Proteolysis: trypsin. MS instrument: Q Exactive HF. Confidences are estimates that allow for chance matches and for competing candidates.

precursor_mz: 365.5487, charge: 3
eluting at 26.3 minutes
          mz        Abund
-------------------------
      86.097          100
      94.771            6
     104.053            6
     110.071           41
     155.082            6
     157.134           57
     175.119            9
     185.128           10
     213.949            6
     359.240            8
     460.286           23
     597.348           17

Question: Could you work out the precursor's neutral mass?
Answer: The m/z less the proton mass (1.00728), all multiplied by 3, is 1093.624 Da.

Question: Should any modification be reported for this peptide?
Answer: No.

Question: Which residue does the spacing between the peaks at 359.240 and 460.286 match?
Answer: Gap 101.046: threonine (T), residue mass 101.048.

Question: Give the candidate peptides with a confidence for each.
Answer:
1) AIEALHTIAR | 99%

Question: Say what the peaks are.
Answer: y1 at 175.119, y3 at 359.240, y4 at 460.286, y5 at 597.348, b2 at 185.128, a2 at 157.134, immonium L/I at 86.097, immonium H at 110.071

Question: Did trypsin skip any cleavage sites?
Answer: It has none.